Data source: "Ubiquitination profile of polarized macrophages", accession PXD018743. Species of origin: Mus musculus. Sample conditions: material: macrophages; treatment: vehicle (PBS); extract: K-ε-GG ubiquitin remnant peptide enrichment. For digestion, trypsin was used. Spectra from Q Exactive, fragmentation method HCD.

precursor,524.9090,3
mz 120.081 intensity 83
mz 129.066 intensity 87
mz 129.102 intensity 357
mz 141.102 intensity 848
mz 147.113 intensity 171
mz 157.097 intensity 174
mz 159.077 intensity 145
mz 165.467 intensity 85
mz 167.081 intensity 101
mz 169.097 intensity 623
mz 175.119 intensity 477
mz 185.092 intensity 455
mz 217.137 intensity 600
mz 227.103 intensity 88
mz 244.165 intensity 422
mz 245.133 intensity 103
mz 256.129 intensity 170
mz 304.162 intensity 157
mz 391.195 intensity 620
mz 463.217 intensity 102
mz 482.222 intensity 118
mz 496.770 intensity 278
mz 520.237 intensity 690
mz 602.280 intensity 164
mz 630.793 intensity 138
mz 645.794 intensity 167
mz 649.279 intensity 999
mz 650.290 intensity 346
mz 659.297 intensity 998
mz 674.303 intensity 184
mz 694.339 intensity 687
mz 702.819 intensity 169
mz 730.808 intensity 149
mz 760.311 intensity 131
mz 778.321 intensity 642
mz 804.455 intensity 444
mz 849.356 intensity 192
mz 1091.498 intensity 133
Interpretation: APSPEK[+114.0429]AEEESER (prob. 0.99)
Modifications: a diglycine remnant of ubiquitin on K6; Molecular formula: C63H101N19O28; Precursor mass error: -0.7 ppm; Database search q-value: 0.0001; Protein: Asparagine synthetase [glutamine-hydrolyzing] (Asns, Q61024); Protein positions: 380-392; Organism: Mus musculus; Residues the ladder does not order: A1-P2, P4-E5
Fragment ions:
mz 120.081 intensity 83 <unknown>
mz 129.066 intensity 87 <unknown>
mz 129.102 intensity 357 <unknown>
mz 141.102 intensity 848 <a2>
mz 147.113 intensity 171 <unknown>
mz 157.097 intensity 174 <PS-CO internal>
mz 159.077 intensity 145 <unknown>
mz 165.467 intensity 85 <unknown>
mz 167.081 intensity 101 <PS-H2O internal>
mz 169.097 intensity 623 <b2>
mz 175.119 intensity 477 <y1>
mz 185.092 intensity 455 <PS internal>
mz 217.137 intensity 600 <unknown>
mz 227.103 intensity 88 <PE internal>
mz 244.165 intensity 422 <unknown>
mz 245.133 intensity 103 <unknown>
mz 256.129 intensity 170 <b3>
mz 304.162 intensity 157 <y2>
mz 391.195 intensity 620 <y3>
mz 463.217 intensity 102 <unknown>
mz 482.222 intensity 118 <b5>
mz 496.770 intensity 278 <unknown>
mz 520.237 intensity 690 <y4>
mz 602.280 intensity 164 <unknown>
mz 630.793 intensity 138 <unknown>
mz 645.794 intensity 167 <unknown>
mz 649.279 intensity 999 <y5>
mz 650.290 intensity 346 <y10-H2O++>
mz 659.297 intensity 998 <y10++>
mz 674.303 intensity 184 <unknown>
mz 694.339 intensity 687 <unknown>
mz 702.819 intensity 169 <y11++>
mz 730.808 intensity 149 <unknown>
mz 760.311 intensity 131 <y6-H2O>
mz 778.321 intensity 642 <y6>
mz 804.455 intensity 444 <unknown>
mz 849.356 intensity 192 <y7>
mz 1091.498 intensity 133 <y8>